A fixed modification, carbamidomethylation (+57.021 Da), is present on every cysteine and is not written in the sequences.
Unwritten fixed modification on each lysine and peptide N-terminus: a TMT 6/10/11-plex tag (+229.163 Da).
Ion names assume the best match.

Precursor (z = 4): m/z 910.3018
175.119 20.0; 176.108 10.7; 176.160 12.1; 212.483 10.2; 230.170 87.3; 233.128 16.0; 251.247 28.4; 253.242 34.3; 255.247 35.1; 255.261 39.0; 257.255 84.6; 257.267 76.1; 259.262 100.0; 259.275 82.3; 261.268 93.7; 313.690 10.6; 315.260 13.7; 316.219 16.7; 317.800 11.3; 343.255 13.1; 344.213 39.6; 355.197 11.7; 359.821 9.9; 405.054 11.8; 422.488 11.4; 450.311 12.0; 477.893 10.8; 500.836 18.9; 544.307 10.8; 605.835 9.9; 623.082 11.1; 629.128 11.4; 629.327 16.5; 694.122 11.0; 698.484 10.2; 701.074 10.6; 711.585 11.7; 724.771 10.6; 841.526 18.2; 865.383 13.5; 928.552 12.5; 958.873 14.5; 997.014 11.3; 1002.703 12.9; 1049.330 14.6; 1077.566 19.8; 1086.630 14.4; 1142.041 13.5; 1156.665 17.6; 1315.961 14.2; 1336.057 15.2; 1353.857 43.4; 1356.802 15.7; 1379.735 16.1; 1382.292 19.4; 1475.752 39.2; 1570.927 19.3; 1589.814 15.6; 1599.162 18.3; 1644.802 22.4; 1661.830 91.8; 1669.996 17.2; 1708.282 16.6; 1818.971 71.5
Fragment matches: 175.119 y1 +R, 928.552 y9, 1156.665 y11 +EV, 1570.927 y13 +GK, 1669.996 y14 +V, 1086.630 y18^2, 724.771 y18^3, 343.255 b1 +I, 1353.857 b9, 315.260 a1, 230.170 cleaved tag
Candidate: IKPTTPLGSLPYLEVGKEVLGQSLAIAR
Conf.: good, 90%
Other possibilities: none close
Mods: only the fixed ones; Elemental formula: C159[13C]12H288N37[15N]3O45; Precursor error: -0.3 ppm

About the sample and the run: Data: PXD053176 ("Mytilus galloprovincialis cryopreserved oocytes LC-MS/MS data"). Material from Mytilus galloprovincialis was analysed. Conditions of this sample: material: oocytes; multiplexed conditions: seawater control, DMSO 1.5 M, ethylene glycol 1.5 M, each cryoprotectant with flash freezing or monitored slow freezing; fraction: 8. Peptides were generated by digestion with trypsin. The data come from LTQ Orbitrap Elite.